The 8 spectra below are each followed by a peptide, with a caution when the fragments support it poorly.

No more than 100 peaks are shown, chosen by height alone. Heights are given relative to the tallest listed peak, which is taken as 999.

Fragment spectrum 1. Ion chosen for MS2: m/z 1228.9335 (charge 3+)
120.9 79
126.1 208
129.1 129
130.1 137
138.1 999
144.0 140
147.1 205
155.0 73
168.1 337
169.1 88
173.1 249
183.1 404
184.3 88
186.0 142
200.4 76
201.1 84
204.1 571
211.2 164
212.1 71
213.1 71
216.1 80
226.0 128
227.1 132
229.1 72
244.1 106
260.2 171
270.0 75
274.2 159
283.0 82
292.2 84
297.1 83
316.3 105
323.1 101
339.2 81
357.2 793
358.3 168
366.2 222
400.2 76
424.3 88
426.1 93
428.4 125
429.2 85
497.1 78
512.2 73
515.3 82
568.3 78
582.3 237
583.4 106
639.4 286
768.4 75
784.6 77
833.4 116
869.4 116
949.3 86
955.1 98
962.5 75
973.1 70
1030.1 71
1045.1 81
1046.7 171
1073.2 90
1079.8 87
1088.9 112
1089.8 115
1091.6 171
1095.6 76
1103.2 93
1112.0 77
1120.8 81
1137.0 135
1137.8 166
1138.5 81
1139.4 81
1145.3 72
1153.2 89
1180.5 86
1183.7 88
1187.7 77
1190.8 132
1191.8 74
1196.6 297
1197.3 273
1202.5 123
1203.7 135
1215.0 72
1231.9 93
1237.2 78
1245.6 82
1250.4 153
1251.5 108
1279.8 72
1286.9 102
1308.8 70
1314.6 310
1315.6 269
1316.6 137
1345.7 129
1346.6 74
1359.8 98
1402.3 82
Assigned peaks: 129.1: y1-H2O, 147.1: y1, 173.1: a2, 183.1: b2-H2O, 201.1: b2, 260.2: y2, 339.2: y3-H2O, 357.2: y3, 358.3: y3 isotope, 428.4: y4, 497.1: b6-H2O, 515.3: b6, 568.3: b7-H2O, 582.3: y6, 583.4: y6 isotope, 639.4: y7, 768.4: y8, 784.6: b16-H3PO4(2+), 833.4: b16(2+) or b17-H3PO4(2+), 869.4: y9, 1046.7: b22-H3PO4(2+), 1088.9: y22(2+), 1095.6: b22(2+), 1103.2: b23-H3PO4(2+), 1137.0: y23(2+), 1138.5: b24-H3PO4(2+), 1183.7: y12, 1187.7: b24(2+), 1196.6: precursor-H3PO4(3+), 1202.5: b25-H3PO4(2+), 1245.6: b13, 1314.6: b14-H3PO4, 1315.6: b14-H3PO4 isotope
Matches:
- SLDGAAAAESTDRS[Phospho]PRPTSAPAIAQSQVTEGPGAPIK: 85%
- SLDGAAAAES[Phospho]TDRSPRPTSAPAIAQSQVTEGPGAPIK: 5%
- SLDGAAAAEST[Phospho]DRSPRPTSAPAIAQSQVTEGPGAPIK: 5%
Molecular formula: C151H251N46O59P; Precursor error: -0.1 ppm

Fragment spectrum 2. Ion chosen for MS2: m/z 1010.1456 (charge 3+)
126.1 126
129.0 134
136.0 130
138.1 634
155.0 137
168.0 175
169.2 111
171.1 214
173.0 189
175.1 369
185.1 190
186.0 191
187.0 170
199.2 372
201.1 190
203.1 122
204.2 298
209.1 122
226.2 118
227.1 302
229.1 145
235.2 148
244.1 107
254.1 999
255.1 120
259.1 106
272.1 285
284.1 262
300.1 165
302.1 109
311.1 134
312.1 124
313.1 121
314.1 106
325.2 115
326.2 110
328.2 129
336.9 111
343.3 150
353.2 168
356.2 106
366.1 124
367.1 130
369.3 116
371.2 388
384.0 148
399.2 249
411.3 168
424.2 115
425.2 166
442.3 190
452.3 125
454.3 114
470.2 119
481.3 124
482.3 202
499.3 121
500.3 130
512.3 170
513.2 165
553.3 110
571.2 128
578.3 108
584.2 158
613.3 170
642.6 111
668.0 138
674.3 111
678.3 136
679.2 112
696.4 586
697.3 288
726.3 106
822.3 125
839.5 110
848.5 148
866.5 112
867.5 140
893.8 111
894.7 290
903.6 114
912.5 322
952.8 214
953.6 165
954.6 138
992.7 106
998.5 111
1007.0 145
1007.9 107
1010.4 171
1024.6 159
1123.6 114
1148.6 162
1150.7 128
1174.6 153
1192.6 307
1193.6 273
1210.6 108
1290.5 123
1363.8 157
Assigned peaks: 173.0: b2, 175.1: y1, 244.1: a3, 254.1: b3-H2O, 272.1: b3, 343.3: a4, 371.2: b4, 399.2: y3, 452.3: b5-H2O, 512.3: y4, 678.3: y6-H2O or y20(3+), 696.4: y6, 697.3: y6 isotope, 866.5: y8-H3PO4, 903.6: y18(2+), 1192.6: y12-H3PO4, 1193.6: y11, 1290.5: y12, 1363.8: y14-H3PO4
Matches:
- ATVVVEATEPEPSGSIGNPAASTS[Phospho]PSLSHR: 70%
- ATVVVEATEPEPSGSIGNPAAST[Phospho]SPSLSHR: 15%
- ATVVVEATEPEPSGSIGNPAAS[Phospho]TSPSLSHR: 10%

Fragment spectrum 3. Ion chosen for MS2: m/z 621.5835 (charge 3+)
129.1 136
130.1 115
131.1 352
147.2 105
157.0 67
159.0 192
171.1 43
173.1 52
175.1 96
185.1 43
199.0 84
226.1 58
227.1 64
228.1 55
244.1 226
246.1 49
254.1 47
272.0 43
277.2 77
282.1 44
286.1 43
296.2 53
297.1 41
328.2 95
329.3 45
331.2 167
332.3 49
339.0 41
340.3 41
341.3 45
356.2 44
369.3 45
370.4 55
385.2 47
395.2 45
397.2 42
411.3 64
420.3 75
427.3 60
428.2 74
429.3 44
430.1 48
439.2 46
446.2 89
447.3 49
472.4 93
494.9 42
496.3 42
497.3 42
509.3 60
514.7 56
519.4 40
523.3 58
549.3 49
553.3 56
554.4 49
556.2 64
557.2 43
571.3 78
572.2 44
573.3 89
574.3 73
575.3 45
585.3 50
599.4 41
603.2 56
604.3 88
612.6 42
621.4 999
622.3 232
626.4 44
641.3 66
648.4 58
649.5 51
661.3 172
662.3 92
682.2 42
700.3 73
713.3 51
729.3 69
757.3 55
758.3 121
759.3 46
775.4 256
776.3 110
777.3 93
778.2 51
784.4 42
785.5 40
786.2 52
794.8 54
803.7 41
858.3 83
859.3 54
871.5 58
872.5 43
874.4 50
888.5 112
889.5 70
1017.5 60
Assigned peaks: -
Matches: no reliable match

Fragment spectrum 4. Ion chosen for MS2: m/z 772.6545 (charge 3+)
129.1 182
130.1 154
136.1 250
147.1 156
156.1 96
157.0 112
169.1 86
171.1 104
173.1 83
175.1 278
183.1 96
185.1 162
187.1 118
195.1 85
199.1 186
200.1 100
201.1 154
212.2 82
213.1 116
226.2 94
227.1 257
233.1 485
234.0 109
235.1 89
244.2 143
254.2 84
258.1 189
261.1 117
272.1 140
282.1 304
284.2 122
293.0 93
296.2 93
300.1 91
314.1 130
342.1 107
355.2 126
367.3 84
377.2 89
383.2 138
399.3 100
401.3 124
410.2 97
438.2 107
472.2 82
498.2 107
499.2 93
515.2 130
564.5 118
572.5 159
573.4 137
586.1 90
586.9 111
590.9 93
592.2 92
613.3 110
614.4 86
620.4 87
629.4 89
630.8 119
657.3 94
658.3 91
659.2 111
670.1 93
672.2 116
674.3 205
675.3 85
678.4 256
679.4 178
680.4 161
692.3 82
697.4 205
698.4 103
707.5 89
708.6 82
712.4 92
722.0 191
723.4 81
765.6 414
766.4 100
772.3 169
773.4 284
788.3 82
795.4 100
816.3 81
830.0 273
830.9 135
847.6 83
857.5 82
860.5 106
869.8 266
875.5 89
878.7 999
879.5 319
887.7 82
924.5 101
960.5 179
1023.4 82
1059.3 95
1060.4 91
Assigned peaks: 136.1: imm Y, 175.1: y1 or a2, 185.1: b2-H2O, 282.1: b3-H2O, 300.1: b3, 515.2: y4, 697.4: y6-H3PO4, 698.4: y6-H3PO4 isotope, 765.6: y14-H3PO4(2+), 795.4: y6, 878.7: y15(2+), 960.5: b9
Matches:
- DSPYPESSPDMAEDLS[Phospho]PSRR: 95%
Molecular formula: C92H143N26O40PS; Precursor error: +0.2 ppm

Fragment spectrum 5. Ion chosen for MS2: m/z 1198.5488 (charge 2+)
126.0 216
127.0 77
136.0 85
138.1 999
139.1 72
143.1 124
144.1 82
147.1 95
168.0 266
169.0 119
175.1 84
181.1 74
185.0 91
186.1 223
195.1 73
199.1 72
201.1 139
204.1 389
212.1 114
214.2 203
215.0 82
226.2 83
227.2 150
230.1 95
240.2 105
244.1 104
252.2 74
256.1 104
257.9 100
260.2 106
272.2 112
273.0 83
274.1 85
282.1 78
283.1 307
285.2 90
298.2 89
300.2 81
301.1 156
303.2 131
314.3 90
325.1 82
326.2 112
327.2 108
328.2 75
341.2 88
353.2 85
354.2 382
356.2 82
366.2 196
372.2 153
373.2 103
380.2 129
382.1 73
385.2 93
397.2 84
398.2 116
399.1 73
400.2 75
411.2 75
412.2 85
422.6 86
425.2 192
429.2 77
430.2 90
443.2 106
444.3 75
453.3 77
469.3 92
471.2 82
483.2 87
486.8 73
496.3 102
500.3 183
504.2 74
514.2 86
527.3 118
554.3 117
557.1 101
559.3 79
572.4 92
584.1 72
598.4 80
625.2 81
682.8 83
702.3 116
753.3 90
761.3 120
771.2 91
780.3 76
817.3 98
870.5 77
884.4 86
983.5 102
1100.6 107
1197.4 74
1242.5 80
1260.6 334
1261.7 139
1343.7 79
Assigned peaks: 143.1: b2, 147.1: y1, 186.1: a3, 214.2: b3, 260.2: y2, 285.2: b4, 354.2: b5-H2O, 372.2: b5, 425.2: b6-H2O, 443.2: b6, 444.3: y4, 496.3: b7-H2O, 514.2: b7, 559.3: y5, 753.3: b10-H2O, 761.3: y7, 771.2: b10, 884.4: b11, 1260.6: y12, 1261.7: y12 isotope, 1343.7: y13-H3PO4
Matches:
- AAAASAAEAGIAT[Phospho]PGTEDSDDALLK: 95%
Molecular formula: C96H159N26O43P; Precursor error: +1.6 ppm

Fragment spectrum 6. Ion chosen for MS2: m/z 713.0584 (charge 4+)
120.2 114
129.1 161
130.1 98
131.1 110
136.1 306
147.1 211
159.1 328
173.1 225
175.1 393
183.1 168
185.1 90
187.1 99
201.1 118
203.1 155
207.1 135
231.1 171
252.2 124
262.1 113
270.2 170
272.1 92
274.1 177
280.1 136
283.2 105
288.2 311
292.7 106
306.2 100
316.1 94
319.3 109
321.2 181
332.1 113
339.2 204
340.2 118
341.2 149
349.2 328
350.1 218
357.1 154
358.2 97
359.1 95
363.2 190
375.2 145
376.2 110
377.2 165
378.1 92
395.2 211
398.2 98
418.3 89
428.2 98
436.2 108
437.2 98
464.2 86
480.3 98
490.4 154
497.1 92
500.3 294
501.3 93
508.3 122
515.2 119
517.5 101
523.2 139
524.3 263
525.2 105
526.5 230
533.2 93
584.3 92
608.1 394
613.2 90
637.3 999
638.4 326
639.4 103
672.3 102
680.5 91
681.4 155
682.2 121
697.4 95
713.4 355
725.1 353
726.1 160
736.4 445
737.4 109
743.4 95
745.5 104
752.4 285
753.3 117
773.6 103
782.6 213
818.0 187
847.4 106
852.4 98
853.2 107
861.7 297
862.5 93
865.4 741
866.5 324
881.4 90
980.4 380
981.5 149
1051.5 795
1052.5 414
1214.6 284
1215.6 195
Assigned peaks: 120.2: imm F, 136.1: imm Y, 147.1: a2, 175.1: b2 or y1, 262.1: y2, 288.2: b3-H2O, 306.2: b3, 319.3: y5(2+), 349.2: a4, 363.2: y3, 377.2: b4, 436.2: a5, 464.2: b5, 500.3: y4, 501.3: y4 isotope, 533.2: b6-H3PO4, 608.1: y10(2+), 613.2: b6-H2O, 637.3: y5, 638.4: y5 isotope, 725.1: y12(2+), 743.4: b8-H3PO4, 752.4: y6, 753.3: y6 isotope, 782.6: y13(2+), 818.0: y14(2+), 847.4: y7-H2O, 861.7: y15(2+), 865.4: y7, 866.5: y7 isotope, 980.4: y8, 981.5: y8 isotope, 1051.5: y9, 1052.5: y9 isotope, 1214.6: y10
Matches:
- SSMASS[Phospho]PISSISADSFYADIDHHTSR: 45%
- SSMASSPIS[Phospho]SISADSFYADIDHHTSR: 15%
- SSMASSPISS[Phospho]ISADSFYADIDHHTSR: 15%
- SSMASSPISSIS[Phospho]ADSFYADIDHHTSR: 15%

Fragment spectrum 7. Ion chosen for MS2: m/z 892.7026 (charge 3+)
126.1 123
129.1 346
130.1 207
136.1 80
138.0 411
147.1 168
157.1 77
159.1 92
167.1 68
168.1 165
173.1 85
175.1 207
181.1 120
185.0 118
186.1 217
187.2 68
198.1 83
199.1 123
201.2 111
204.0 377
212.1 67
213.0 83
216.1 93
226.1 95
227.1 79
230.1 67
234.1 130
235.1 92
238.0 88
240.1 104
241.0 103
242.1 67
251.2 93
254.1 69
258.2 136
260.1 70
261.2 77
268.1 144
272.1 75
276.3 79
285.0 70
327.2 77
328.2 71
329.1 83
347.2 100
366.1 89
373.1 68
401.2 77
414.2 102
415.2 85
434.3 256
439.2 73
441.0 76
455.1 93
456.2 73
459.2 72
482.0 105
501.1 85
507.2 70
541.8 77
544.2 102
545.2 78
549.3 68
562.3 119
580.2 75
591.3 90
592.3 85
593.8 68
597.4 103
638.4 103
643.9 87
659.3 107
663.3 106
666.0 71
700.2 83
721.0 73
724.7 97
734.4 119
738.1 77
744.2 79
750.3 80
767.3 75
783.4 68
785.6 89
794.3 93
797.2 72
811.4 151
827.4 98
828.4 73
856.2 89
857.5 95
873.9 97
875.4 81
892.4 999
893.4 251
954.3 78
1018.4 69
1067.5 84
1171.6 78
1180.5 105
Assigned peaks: 129.1: y1-H2O, 147.1: y1, 198.1: b2-H2O, 199.1: b2-NH3, 216.1: b2, 276.3: y2, 347.2: y3, 434.3: y4, 562.3: y5, 659.3: y11(2+), 663.3: y6, 767.3: y13(2+), 811.4: y14(2+), 856.2: b7, 1018.4: y18(2+), 1067.5: y9, 1180.5: y10
Matches:
- SQS[Phospho]EEQSEASSEHLEQFTQSAEK: 85%
- SQSEEQS[Phospho]EASSEHLEQFTQSAEK: 5%
Molecular formula: C105H163N30O50P; Precursor error: -0.5 ppm

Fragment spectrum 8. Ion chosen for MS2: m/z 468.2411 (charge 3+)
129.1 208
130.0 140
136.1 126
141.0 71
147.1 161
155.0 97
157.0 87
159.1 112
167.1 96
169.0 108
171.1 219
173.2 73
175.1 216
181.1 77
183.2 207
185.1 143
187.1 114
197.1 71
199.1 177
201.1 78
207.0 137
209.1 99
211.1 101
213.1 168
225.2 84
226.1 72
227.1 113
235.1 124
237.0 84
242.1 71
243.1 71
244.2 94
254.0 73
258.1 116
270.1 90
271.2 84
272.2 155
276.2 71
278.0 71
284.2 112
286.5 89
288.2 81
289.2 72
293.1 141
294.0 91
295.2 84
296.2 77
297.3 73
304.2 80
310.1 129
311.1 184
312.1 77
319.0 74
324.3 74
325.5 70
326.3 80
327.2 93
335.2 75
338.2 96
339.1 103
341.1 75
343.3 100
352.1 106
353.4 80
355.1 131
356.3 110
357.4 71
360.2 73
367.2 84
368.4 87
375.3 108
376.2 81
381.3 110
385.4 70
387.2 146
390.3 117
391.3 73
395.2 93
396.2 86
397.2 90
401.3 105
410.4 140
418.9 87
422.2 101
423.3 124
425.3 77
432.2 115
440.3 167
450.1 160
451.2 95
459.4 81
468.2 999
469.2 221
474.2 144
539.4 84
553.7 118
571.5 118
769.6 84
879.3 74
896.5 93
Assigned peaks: -
Matches: no reliable match

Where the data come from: Species sampled: Mus musculus. Data acquired on Orbitrap Fusion Lumos. MS2 resolution: low (0.5 m/z tolerance).